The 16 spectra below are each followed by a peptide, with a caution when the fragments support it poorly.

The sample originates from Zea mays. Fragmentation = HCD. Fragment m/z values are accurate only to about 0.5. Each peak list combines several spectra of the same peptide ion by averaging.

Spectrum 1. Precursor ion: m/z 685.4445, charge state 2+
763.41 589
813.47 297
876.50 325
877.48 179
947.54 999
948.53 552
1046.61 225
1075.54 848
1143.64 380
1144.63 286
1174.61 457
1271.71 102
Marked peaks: y7 = 763.41, y8 +L = 876.50, y9 +A = 947.54, y10 +V = 1046.61, y11 +P = 1143.64, y8 13C = 877.48, y9 13C = 948.53, y11 13C = 1144.63
Proposed sequence: LLPVALGLLYLGK (0.90)
Bond coverage: 5 of 12 | Residues the ladder does not order: G7-K13

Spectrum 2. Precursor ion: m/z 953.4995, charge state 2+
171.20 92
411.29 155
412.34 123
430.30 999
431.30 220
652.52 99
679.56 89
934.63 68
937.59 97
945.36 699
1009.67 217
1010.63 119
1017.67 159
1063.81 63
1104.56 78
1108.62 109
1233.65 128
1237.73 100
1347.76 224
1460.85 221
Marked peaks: y4 = 430.30, y9 = 1009.67, y10 +V = 1108.62, y11 +E = 1237.73, b7-17 = 652.52, b10-17 = 1017.67, b11-17 = 1104.56, b12-17 = 1233.65, parent-17(2+) = 945.36, y4 13C = 431.30, y9 13C = 1010.63
Proposed sequence: QLGGALEEVHSELLPADK (0.60) / something else (0.40)

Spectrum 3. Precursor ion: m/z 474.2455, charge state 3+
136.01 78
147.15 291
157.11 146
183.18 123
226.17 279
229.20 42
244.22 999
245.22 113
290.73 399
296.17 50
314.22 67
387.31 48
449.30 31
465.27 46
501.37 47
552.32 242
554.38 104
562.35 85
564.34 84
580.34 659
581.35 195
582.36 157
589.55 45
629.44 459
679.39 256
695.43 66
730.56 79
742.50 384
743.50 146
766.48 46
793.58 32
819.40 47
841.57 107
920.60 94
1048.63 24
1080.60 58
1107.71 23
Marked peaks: y1 +K = 147.15, y2 +P = 244.22, y4 +WA = 501.37, y6 +AG = 629.44, y7 +I = 742.50, y8 +V = 841.57, y10 +EH = 1107.71, b3 +PSE = 314.22, b5 +EH = 580.34, b5(2+) = 290.73, b6 +V = 679.39, b9 +IAG = 920.60, b11(2+) +WA = 589.55, y2-18 = 226.17, b3-18 = 296.17, b5-18 = 562.35, a2 = 157.11, a5 = 552.32, b5 13C = 581.35, y7 13C = 743.50
Proposed sequence: PSEEHVIAGWAPK (0.99)
Bond coverage: 7 of 12 | Residues the ladder does not order: P1-E3, E4-H5, A8-G9, W10-A11

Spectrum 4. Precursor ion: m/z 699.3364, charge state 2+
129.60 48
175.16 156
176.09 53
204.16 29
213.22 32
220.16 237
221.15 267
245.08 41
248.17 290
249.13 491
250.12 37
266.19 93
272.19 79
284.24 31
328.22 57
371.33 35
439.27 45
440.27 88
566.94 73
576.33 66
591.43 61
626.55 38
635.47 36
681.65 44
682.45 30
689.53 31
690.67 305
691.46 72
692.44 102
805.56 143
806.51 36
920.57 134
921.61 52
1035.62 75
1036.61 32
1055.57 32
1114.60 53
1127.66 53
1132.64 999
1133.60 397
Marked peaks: y1 +R = 175.16, y5 = 591.43, y6 +T = 692.44, y7 +L = 805.56, y8 +D = 920.57, y9 +D = 1035.62, y10 +P = 1132.64, y10(2+) = 566.94, y11(2+) +H = 635.47, b2 +QH = 266.19, y2-18 = 272.19, y10-18 = 1114.60, b2-18 = 248.17, b2-17 = 249.13, b5-17 = 576.33, parent-18(2+) = 690.67, y7 13C = 806.51, y8 13C = 921.61, y9 13C = 1036.61, y10 13C = 1133.60
Proposed sequence: QHPDDLTSTIDR (0.99)
Bond coverage: 8 of 11 | Residues the ladder does not order: S8-D11

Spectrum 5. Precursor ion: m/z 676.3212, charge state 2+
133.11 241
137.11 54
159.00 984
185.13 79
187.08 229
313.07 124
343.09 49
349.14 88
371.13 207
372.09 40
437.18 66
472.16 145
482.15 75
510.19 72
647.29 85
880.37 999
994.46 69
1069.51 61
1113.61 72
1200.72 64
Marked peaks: y4 = 510.19, y7 +PC[+57.0215]L = 880.37, b4 = 472.16, imm(W) = 159.00
Proposed sequence: N[+0.9840]GWIPC[+57.0215]LEFSK (0.60) / something else (0.40)

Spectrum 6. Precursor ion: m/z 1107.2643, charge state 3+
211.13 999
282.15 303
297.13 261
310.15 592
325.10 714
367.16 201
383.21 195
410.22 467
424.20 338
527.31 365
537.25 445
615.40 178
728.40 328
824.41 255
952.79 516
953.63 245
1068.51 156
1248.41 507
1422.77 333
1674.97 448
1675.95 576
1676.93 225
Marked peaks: y5 = 527.31, y14 = 1422.77, y17 +PGV = 1675.95, y20(2+) +AGT = 952.79, y25(2+) = 1248.41, b3 +LNP = 325.10, b5 +LV = 537.25, b8 +SSL = 824.41, a3 = 297.13, a4 = 410.22, y17 13C = 1676.93
Proposed sequence: LNPLVSSLSLYDIAGTPGVAADVSHIN[+0.9840]SPALVK (0.60) / something else (0.40)

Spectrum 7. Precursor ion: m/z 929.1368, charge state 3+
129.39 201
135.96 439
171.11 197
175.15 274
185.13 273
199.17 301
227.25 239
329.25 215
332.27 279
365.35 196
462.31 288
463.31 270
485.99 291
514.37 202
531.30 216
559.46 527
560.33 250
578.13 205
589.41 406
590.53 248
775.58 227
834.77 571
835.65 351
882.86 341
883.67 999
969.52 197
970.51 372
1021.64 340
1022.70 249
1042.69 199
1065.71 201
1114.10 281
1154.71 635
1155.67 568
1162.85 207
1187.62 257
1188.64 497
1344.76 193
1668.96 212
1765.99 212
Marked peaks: y1 +R = 175.15, y3 +PG = 329.25, y5 +PY = 589.41, y8 +PHF = 970.51, y8(2+) = 485.99, y10 +PS = 1154.71, y10(2+) = 578.13, y15(2+) = 834.77, y16(2+) +P = 882.86, b10 = 1021.64, a12 = 1187.62, b10 13C = 1022.70, y10 13C = 1155.67
Proposed sequence: MPYAPPPPAVPPPGYVPSPHFPYPGR (0.90)
Bond coverage: 7 of 25 | Residues the ladder does not order: M1-V10, P12-V16, P17-S18, P19-F21, P22-Y23, P24-G25

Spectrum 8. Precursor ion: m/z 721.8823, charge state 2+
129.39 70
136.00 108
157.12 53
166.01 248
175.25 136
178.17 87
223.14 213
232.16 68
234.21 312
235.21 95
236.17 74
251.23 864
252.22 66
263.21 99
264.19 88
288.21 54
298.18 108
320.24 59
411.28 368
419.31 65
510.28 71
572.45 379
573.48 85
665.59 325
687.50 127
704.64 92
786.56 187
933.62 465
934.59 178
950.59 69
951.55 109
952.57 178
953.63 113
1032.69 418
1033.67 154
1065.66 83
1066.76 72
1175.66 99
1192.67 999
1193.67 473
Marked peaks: y1 +R = 175.25, y2 +L = 288.21, y5 +NGL = 572.45, y6 +D = 687.50, y7 +V = 786.56, y8 +F = 933.62, y9 +V = 1032.69, y10 +C[+57.0215] = 1192.67, y11(2+) +H = 665.59, b2 +LH = 251.23, b3 +C[+57.0215] = 411.28, b4 +V = 510.28, y1-18 = 157.12, y10-17 = 1175.66, a2 = 223.14, y5 13C = 573.48, y8 13C = 934.59, y9 13C = 1033.67, y10 13C = 1193.67
Proposed sequence: LHC[+57.0215]VFVDNGLLR (0.99)
Bond coverage: 9 of 11 | Residues the ladder does not order: N8-L10

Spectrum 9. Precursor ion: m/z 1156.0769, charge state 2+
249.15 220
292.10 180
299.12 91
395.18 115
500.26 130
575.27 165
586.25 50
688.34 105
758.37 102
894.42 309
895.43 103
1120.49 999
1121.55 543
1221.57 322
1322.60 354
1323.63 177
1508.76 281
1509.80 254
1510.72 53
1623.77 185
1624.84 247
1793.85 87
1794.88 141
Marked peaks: y8 = 894.42, y10 +PE = 1120.49, y11 +T = 1221.57, y12 +T = 1322.60, y13 +W = 1508.76, y14 +D = 1623.77, y16 +GI = 1793.85, b5 = 575.27, b6 +I = 688.34, b16-17 = 1794.88, a2 = 249.15, y4 or b4-18 = 500.26, y8 13C = 895.43, y10 13C = 1121.55, y12 13C = 1323.63, y13 13C = 1509.80
Proposed sequence: LYQLGIDWTTPEHGSINNPR (0.90)
Bond coverage: 8 of 19 | Residues the ladder does not order: L1-L4, P11-E12, H13-R20

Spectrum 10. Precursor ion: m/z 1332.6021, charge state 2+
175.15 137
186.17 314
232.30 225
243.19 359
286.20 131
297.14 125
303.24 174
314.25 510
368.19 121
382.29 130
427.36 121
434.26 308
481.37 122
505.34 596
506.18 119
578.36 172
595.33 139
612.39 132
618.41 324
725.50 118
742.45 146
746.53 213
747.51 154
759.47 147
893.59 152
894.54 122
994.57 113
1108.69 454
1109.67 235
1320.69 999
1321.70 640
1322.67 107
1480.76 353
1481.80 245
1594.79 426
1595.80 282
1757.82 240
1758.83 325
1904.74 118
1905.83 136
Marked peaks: y1 +R = 175.15, y2 +G = 232.30, y3 +A = 303.24, y4 +M = 434.26, y5 +A = 505.34, y6 +I = 618.41, y7 +Q = 746.53, y8 +F = 893.59, y9 +T = 994.57, y10 +N = 1108.69, y12 +PD = 1320.69, y13 +C[+57.0215] = 1480.76, y14 +N[+0.9840] = 1595.80, y15 +Y = 1758.83, b2 +NA = 186.17, b3 +G = 243.19, b4 +A = 314.25, b5 +I = 427.36, b7 +AN = 612.39, b8 +F = 759.47, b4-17 = 297.14, b6-17 = 481.37, b7-17 = 595.33, b8-17 = 742.45, a4 or y3-17 = 286.20, y5 13C = 506.18, y10 13C = 1109.67, y12 13C = 1321.70, y13 13C = 1481.80
Proposed sequence: NAGAIANFFYN[+0.9840]C[+57.0215]PDNTFQIAMAGR (0.65) / NAGAIANFFYNC[+57.0215]PDN[+0.9840]TFQIAMAGR (0.30)

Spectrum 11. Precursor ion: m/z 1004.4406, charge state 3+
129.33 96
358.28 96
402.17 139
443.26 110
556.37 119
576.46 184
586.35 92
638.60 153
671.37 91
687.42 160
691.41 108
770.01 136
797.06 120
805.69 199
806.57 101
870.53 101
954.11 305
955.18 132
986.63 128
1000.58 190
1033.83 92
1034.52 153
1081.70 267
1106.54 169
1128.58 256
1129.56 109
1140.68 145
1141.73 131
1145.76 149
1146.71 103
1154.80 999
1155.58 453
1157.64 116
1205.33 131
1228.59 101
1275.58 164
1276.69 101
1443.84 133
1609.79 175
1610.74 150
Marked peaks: y5 = 576.46, y6 +D = 691.41, y9 +GHD = 1000.58, y11 +GA = 1128.58, y12(2+) +F = 638.60, y15 +GNY = 1609.79, y15(2+) = 805.69, y18(2+) +PTV = 954.11, y19(2+) +C[+57.0215] = 1033.83, y22(2+) +PGS = 1154.80, y23(2+) +T = 1205.33, y1-18 = 129.33, y22-18(2+) = 1145.76, b6-17 = 586.35, b7-17 = 687.42, y3-17 or b4-17 = 358.28, y12 or b25(2+) = 1275.58, y11 13C = 1129.56, y15 13C = 1610.74
Proposed sequence: LSSSNNTPGSC[+57.0215]PTVGNYFGAGHDDNSLDK (0.90)
Bond coverage: 10 of 28 | Residues the ladder does not order: L1-N6, P8-S10, P12-V14, G15-Y17, G19-A20, G21-D23, N25-K29

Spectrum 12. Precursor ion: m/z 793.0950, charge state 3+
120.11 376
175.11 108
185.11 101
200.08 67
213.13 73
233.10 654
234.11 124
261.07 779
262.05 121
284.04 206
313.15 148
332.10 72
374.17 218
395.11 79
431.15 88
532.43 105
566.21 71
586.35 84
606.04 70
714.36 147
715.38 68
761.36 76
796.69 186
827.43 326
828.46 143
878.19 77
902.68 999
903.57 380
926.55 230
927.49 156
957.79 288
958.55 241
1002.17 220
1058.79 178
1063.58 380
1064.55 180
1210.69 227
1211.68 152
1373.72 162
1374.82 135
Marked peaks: y1 +R = 175.11, y5 = 586.35, y6 +Q = 714.36, y7 +L = 827.43, y8 +V = 926.55, y9 +H = 1063.58, y9(2+) = 532.43, y10 +F = 1210.69, y10(2+) = 606.04, y11 +Y = 1373.72, y12(2+) +F = 761.36, y13(2+) +A = 796.69, y15(2+) +PD = 902.68, y18(2+) +LAQ[+0.9840] = 1058.79, b2 +LF = 261.07, b3 +L = 374.17, a2 = 233.10, imm(F) = 120.11, y6 13C = 715.38, y7 13C = 828.46, y8 13C = 927.49, y9 13C = 1064.55, y10 13C = 1211.68, y11 13C = 1374.82
Proposed sequence: LFLAQ[+0.9840]PDAFYFHVLQQGLLR (0.80) / LFLAQPDAFYFHVLQ[+0.9840]QGLLR (0.20)

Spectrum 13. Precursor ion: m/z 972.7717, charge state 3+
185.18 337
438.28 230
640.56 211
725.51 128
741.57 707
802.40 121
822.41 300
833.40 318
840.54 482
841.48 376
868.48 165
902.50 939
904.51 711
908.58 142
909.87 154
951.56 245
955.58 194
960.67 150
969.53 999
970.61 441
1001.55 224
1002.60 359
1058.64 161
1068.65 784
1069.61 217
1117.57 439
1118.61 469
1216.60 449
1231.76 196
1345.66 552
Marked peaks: y4 = 438.28, y6 +TT = 640.56, y7 +T = 741.57, y8 +V = 840.54, y9 +E = 969.53, y10 +V = 1068.65, y11 +Y = 1231.76, y12 +N = 1345.66, b2 +LA = 185.18, b9 = 868.48, y9-18 = 951.56, y9 13C = 970.61, y10 13C = 1069.61
Proposed sequence: LATDGTGDHHGWYC[+57.0215]NYVEVTTTGPHK (0.90)
Bond coverage: 10 of 25 | Residues the ladder does not order: L1-A2, T3-H9, H10-C14, G23-K26

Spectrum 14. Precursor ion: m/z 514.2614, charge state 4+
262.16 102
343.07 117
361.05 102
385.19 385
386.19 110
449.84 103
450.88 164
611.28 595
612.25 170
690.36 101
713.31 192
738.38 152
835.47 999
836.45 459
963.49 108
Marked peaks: y3 +PIR = 385.19, y6 +KPQ = 738.38, y7 +P = 835.47, y8 +Q = 963.49, b6 = 713.31, y3 13C = 386.19, y7 13C = 836.45
Proposed sequence: LTSHNC[+57.0215]YSQQPKPQPIR (0.90)
Bond coverage: 5 of 16 | Residues the ladder does not order: L1-C6, Y7-Q9, K12-Q14, P15-R17

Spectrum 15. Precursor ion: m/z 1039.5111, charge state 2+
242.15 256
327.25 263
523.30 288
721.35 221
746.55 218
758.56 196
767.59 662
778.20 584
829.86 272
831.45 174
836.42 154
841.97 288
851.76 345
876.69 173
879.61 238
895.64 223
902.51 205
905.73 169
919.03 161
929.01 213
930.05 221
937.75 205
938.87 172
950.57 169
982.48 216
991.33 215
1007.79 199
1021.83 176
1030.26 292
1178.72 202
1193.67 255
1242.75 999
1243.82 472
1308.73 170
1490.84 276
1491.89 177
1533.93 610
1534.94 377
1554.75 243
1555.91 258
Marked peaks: y6 = 778.20, y7 +T = 879.61, y8 +A = 950.57, y10 +NE = 1193.67, y11 +D = 1308.73, y13 +PQ = 1533.93, y13(2+) = 767.59, y16(2+) +TSD = 919.03, b2 +LQ = 242.15, y13-18(2+) = 758.56, b9-17 = 982.48, y13 13C = 1534.94
Proposed sequence: LQTSDPQDNEATQTFVRK (0.90)
Bond coverage: 7 of 17 | Residues the ladder does not order: L1-Q2, T3-D5, P6-Q7, N9-E10, Q13-K18

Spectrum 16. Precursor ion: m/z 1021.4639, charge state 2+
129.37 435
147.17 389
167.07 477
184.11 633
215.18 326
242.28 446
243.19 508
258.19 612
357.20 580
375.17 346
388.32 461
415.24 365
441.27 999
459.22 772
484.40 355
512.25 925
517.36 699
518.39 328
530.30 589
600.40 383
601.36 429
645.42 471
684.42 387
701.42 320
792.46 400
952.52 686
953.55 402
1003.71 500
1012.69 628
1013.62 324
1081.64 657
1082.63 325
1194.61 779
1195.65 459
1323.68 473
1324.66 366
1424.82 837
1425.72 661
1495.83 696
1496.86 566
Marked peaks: y1 +K = 147.17, y3 +LQ = 388.32, y4 +E = 517.36, y5 +Q = 645.42, y6 +F = 792.46, y7 +C[+57.0215] = 952.52, y8 +E = 1081.64, y9 +L = 1194.61, y10 +E = 1323.68, y11 +T = 1424.82, y12 +A = 1495.83, b3 +QMD = 375.17, b3-18 = 357.20, b4-17 = 459.22, b5-17 = 530.30, b6-18 = 600.40, b7-18 = 701.42, parent-18(2+) = 1012.69, y4 13C = 518.39, y7 13C = 953.55, y8 13C = 1082.63, y9 13C = 1195.65, y10 13C = 1324.66, y11 13C = 1425.72, y12 13C = 1496.86
Proposed sequence: QMDTAATELEC[+57.0215]FQELQK (0.99)
Bond coverage: 12 of 16 | Residues the ladder does not order: Q1-D3, T4-A5, L15-Q16